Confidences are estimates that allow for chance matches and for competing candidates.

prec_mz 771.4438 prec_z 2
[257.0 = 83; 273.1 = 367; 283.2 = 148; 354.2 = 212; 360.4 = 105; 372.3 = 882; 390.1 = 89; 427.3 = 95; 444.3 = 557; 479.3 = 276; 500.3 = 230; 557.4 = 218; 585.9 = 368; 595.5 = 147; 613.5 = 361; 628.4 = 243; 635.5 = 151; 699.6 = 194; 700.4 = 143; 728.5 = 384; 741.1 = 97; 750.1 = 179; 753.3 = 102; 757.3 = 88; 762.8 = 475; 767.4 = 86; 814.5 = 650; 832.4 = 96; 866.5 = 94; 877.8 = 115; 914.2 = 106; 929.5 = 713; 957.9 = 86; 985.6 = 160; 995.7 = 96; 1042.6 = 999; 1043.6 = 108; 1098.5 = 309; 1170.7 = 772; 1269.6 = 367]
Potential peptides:
* SGKVKLDWALPTAR (prob. 0.99)
PTMs: none
Calculated mass: 1540.8726 Da
Intensity explained: 82%
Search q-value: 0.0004
Residues whose order the peaks leave open: S1-G2, P11-R14
Fragment annotation:
* 273.1 = b3
* 354.2 = b4-H2O
* 372.3 = b4
* 427.3 = y4-NH3
* 444.3 = y4
* 500.3 = b5
* 557.4 = y5
* 585.9 = y10²⁺
* 595.5 = b6-H2O
* 613.5 = b6
* 628.4 = y6
* 635.5 = y11²⁺
* 699.6 = y12²⁺
* 728.5 = b7
* 762.8 = precursor-H2O²⁺
* 814.5 = y7
* 929.5 = y8
* 985.6 = b9
* 1042.6 = y9
* 1043.6 = y9 isotope
* 1098.5 = b10
* 1170.7 = y10
* 1269.6 = y11

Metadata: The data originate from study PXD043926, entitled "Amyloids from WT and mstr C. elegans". The material is from Caenorhabditis elegans. The peptides come from proteins digested with trypsin. Run on Orbitrap Fusion Lumos, fragmented with HCD. Fragments were measured at unit resolution, so match them within 0.5 m/z.